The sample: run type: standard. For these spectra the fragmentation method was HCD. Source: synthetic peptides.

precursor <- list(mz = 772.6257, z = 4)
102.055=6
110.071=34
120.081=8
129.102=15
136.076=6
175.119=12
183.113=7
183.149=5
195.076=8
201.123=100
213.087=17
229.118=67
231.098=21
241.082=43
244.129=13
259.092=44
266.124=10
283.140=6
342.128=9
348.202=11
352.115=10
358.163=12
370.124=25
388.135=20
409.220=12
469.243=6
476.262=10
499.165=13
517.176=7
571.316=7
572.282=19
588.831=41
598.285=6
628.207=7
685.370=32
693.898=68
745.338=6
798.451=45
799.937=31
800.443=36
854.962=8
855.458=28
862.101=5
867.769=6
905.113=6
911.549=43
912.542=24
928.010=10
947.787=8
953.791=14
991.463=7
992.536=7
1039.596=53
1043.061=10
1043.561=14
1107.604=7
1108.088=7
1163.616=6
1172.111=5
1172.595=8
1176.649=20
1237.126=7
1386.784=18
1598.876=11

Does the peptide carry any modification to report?
No.

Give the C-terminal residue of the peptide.
R (arginine).

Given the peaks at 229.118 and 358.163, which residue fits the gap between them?
The match is glutamate (E): gap 129.045, residue mass 129.043.

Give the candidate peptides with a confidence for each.
VEEEEEEETEKQPDPLHQIILYFSR (confident)

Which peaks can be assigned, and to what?
102.06 immonium E, 110.07 immonium H, 120.08 immonium F, 136.08 immonium Y, 175.12 y1, 201.12 a2, 213.09 internal PD, 229.12 b2, 231.10 internal ET, 241.08 internal EE-H2O, 259.09 internal EE, 266.12 internal HQ, 348.20 internal PLH, 358.16 b3, 370.12 internal EEE-H2O, 388.14 internal EEE, 409.22 y3, 469.24 internal KQPD, 476.26 internal PLHQ, 517.18 internal EEEE, 572.28 y4, 588.83 y9(2+), 685.37 y5, 693.90 y11(2+), 798.45 y6, 799.94 y13(2+), 800.44 y13(2+)+i, 854.96 y14-H2O(2+), 855.46 y14-NH3(2+), 867.77 y21(3+), 928.01 y15(2+), 953.79 y23(3+), 992.54 y16(2+), 1039.60 y8, 1043.06 y17(2+), 1043.56 y17(2+)+i, 1172.11 y19(2+), 1176.65 y9, 1386.78 y11, 1598.88 y13

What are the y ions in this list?
y1, y3, y4, y5, y6, y8, y9, y11, y13, y15, y16, y17, y19, y21 and y23.

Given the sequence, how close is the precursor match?
The calculated m/z equals 772.6253; accordingly, the error equals +0.5 ppm.

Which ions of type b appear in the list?
b2 and b3.

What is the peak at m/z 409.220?
It is y3 at m/z 409.220: the last 3 residues (FSR), charge 1+.